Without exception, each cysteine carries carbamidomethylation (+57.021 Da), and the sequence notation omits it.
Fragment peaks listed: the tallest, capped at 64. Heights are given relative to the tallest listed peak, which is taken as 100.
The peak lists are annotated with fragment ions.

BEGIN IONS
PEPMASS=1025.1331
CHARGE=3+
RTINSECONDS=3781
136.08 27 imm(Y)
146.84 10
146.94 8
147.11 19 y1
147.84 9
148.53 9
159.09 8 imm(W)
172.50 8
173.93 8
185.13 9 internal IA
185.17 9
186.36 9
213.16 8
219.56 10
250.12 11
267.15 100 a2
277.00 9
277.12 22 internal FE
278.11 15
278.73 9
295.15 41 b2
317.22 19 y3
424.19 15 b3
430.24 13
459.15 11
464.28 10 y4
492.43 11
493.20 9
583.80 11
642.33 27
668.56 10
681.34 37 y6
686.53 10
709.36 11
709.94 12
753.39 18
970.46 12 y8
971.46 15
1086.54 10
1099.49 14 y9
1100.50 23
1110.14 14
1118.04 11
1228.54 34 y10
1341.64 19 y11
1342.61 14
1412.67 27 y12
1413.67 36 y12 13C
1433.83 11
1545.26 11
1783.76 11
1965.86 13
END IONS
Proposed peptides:
1. FFETCDLDNDKYIALEEW[+31.9898]AGCFGIK, probability 40%
Precursor neutral mass: 3072.377 Da

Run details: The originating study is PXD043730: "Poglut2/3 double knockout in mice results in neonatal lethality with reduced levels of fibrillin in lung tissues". Source species: Mus musculus. Peptides were produced with trypsin as the protease. Spectra were recorded on Q Exactive using HCD fragmentation.